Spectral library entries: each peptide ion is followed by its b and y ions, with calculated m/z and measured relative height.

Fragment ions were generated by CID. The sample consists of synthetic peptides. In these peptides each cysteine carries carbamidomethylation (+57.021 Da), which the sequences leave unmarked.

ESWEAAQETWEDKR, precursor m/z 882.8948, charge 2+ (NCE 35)
1162.549:100 y9
1091.512:79 y8
1233.586:78 y10
963.453:74 y7
834.410:74 y6
303.214:65 y2
774.857:47 y12++
733.363:44 y5
818.374:41 y13++
1462.576:22 b12
681.818:20 y11++
1362.628:18 y11
617.297:17 y10++
418.241:16 y3
547.283:16 y4
931.379:13 b8
674.278:11 b6
802.337:9 b7
1032.427:8 b9
603.241:7 b5
532.204:6 b4
581.778:6 y9++
403.161:5 b3
1218.506:5 b10
1347.549:4 b11
1590.671:3 b13
546.259:2 y8++
1548.708:2 y12
1635.740:1 y13
795.839:1 b13++
482.230:1 y7++

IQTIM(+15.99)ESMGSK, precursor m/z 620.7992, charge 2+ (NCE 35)
999.449:100 y9
785.317:43 y7
603.317:42 b5
242.150:25 b2
898.401:20 y8
343.198:10 b3
564.257:10 y10++
456.282:9 b4
291.166:5 y3
950.432:4 b8
819.392:3 b7
500.228:3 y9++
1094.486:3 b10
1007.454:2 b9
422.207:2 y4
509.239:1 y5
393.162:1 y7++
449.704:1 y8++
1127.507:1 y10
234.145:1 y2
638.281:1 y6
732.360:1 b6
255.123:1 y5++
319.644:1 y6++

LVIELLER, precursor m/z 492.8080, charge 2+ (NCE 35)
772.456:100 y6
213.160:29 b2
659.372:24 y5
386.732:21 y6++
530.330:14 y4
417.246:13 y3
304.162:9 y2
568.370:8 b5
455.286:8 b4
681.455:7 b6
326.244:6 b3
810.497:3 b7
175.119:2 y1
871.525:2 y7
436.266:1 y7++
265.668:1 y4++

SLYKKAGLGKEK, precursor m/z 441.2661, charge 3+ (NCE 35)
561.338:100 y10++
201.123:18 b2
523.821:17 b10++
588.343:15 b11++
374.721:14 b7++
479.806:14 y9++
461.272:10 y4
830.509:8 y8
702.414:6 y7
631.377:5 y6
415.758:5 y8++
351.711:4 y7++
316.192:4 y6++
364.187:4 b3
574.356:4 y5
617.880:3 y11++
620.377:3 b5
346.211:3 b6++
147.113:3 y1
431.263:3 b8++
276.155:2 y2
492.282:2 b4
691.414:1 b6
287.682:1 y5++
459.774:1 b9++
958.604:1 y9
861.519:1 b8
748.435:1 b7
918.541:1 b9
231.140:1 y4++
202.629:1 y3++
1046.636:1 b10

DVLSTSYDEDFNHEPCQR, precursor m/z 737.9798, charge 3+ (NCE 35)
328.187:100 b3
723.789:82 y11++
415.219:47 b4
215.103:36 b2
603.298:27 b6
560.261:17 y4
544.241:12 y8++
516.266:10 b5
766.362:10 b7
1019.410:6 b17++
1087.474:5 y8
470.706:5 y7++
1125.458:4 b10
955.381:3 b16++
762.318:2 b13++
826.839:2 b14++
413.685:2 y6++
1331.543:2 y10
463.208:2 y3
1048.953:2 y17++
940.405:2 y7
232.108:1 y3++
345.155:1 y5++
875.366:1 b15++
1272.527:1 b11
1386.570:1 b12
303.178:1 y2
1523.629:1 b13
1446.570:1 y11

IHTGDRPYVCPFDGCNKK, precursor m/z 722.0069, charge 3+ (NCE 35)
957.435:100 y16++
906.911:23 y15++
251.150:17 b2
694.310:17 y11++
606.303:16 y5
965.451:13 y8
600.285:12 b10++
648.811:8 b11++
820.887:8 y13++
1009.454:8 b17++
779.859:8 b13++
483.229:7 y8++
563.244:5 y9++
680.347:5 b6
1039.532:5 b9
940.464:4 b8
945.406:4 b16++
520.270:4 b9++
1199.563:3 b10
868.398:3 y7
352.198:3 b3
1125.482:2 y9
888.385:2 b15++
275.144:2 y4++
275.208:2 y2
742.837:2 y12++
1025.965:2 y17++
389.204:1 b7++
389.251:1 y3
612.779:1 y10++
878.401:1 y14++
549.281:1 y4
1296.615:1 b11
524.246:1 b5
777.400:1 b7
808.370:1 b14++
361.169:1 y6++
409.219:1 b4
1484.666:1 y12
1640.767:1 y13
303.655:1 y5++